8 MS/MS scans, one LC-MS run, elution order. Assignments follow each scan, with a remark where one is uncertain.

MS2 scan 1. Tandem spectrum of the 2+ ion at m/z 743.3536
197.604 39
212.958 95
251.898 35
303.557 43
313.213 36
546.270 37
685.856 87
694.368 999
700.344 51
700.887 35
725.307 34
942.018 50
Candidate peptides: none found
Measured neutral mass: 1484.693 Da

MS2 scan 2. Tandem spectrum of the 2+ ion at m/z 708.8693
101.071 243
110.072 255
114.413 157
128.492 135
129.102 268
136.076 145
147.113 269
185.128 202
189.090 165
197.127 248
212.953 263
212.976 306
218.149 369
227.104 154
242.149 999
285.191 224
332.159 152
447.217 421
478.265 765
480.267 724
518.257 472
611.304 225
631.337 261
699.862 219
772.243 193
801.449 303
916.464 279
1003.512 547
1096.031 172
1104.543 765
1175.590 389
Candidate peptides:
#1 GALATSDGLLAGNEK: 0.99
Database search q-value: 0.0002
Measured neutral mass: 1415.724 Da
Fragment matches:
147.113 → y1
447.217 → y4
518.257 → y5
631.337 → y6
801.449 → y8
916.464 → y9
1003.512 → y10
1104.543 → y11
1175.590 → y12
242.149 → b3
129.102 → y1-18
101.071 → a2
699.862 → precursor-18^2
185.128 → int. AL

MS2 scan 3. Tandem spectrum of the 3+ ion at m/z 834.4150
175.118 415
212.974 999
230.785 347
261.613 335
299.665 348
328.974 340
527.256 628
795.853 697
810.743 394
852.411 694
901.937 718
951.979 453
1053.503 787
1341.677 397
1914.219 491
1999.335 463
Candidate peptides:
#1 APTVETVVLYSGETPSEHDQGKR isolated at M+1: 0.60
#2 another sequence or form: 0.40
Measured neutral mass: 2500.223 Da (M+1 peak)
Fragment matches:
175.118 → y1
1053.503 → y9
527.256 → y9^2
795.853 → y14^2
901.937 → y16^2

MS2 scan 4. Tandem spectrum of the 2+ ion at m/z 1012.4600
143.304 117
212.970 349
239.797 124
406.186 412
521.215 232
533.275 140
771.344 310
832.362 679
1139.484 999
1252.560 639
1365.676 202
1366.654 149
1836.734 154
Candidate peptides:
#1 LDQDDALLGSYPVDDGC[+71.0371]R isolated at M+1: 0.90
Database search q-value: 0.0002
Measured neutral mass: 2022.905 Da (M+1 peak)
Fragment matches:
406.186 → y3
521.215 → y4
832.362 → y7
1139.484 → y10
1252.560 → y11
771.344 → b7

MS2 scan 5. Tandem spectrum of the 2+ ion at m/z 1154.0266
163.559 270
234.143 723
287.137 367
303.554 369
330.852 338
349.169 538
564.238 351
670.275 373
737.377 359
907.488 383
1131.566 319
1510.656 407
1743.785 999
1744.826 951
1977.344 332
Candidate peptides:
#1 ATNYNPGSESTDYGIFQIN[+0.9840]SK: 0.90
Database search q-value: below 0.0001
Measured neutral mass: 2306.039 Da
Fragment matches:
234.143 → y2
349.169 → y3
737.377 → y6
907.488 → y8
1743.785 → y16
287.137 → b3
564.238 → b5

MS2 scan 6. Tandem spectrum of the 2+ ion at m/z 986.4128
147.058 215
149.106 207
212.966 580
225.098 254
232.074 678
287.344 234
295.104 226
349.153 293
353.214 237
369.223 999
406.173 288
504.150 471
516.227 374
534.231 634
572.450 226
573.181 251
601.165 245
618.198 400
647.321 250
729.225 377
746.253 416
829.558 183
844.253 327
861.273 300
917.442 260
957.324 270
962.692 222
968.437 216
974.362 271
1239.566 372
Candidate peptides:
#1 SHC[+47.9847]QNQDLTSYIQGC[+71.0371]GV: 0.85
#2 another sequence or form: 0.15
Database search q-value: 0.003
Measured neutral mass: 1970.811 Da
Fragment matches:
349.153 → y3
406.173 → y4
534.231 → y5
647.321 → y6
225.098 → b2
504.150 → b4
618.198 → b5
746.253 → b6
861.273 → b7
974.362 → b8
601.165 → b5-17
729.225 → b6-17
844.253 → b7-17
957.324 → b8-17
232.074 → int. GC[+71.0371]

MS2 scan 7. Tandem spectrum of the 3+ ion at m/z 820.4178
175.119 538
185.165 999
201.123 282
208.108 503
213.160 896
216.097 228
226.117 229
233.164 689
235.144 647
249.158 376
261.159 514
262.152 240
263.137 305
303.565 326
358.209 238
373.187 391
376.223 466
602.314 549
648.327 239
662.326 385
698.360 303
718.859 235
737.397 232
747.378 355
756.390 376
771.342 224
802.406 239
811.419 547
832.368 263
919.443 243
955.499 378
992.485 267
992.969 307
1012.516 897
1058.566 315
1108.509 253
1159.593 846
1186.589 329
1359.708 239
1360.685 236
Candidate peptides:
#1 LVYVFSQDFTVFGGSLSGAHAQK isolated at M+1: 0.85
#2 LVYVFSQ[+0.9840]DFTVFGGSLSGAHAQK: 0.05
The extra dalton could be deamidation or an isotope peak.
Measured neutral mass: 2458.232 Da (M+1 peak)
Fragment matches (first sequence):
698.360 → y7
955.499 → y10
1012.516 → y11
1159.593 → y12
1359.708 → y14
992.485 → y19^2
213.160 → b2
376.223 → b3
802.406 → y16-18^2
358.209 → b3-18
185.165 → a2
216.097 → int. SGA

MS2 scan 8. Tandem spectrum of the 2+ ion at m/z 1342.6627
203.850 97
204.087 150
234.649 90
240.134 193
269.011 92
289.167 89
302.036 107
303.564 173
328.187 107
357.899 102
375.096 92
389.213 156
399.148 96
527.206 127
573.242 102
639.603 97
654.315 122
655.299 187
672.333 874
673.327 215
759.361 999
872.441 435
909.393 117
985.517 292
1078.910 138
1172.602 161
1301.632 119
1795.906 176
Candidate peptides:
#1 FTLGPEDQGPLDIEWLLSPADNQK isolated at M+1: 0.85
#2 FTLGPEDQ[+0.9840]GPLDIEWLLSPADNQK: 0.05
The extra dalton could be deamidation or an isotope peak.
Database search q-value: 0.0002
Measured neutral mass: 2683.311 Da (M+1 peak)
Fragment matches (first sequence):
389.213 → y3
672.333 → y6
759.361 → y7
872.441 → y8
985.517 → y9
1795.906 → y16
654.315 → y6-18
655.299 → y6-17
399.148 → int. GPED
527.206 → int. PEDQG

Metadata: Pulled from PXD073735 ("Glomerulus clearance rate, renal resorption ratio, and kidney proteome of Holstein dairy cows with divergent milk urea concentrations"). Organism of origin: Bos taurus. Conditions of this sample: strain: German Holstein; material: kidney cortex and medulla; medium: total mixed ration, 15% crude protein. Protein cleavage by trypsin. The mass spectrometer was Q Exactive HF.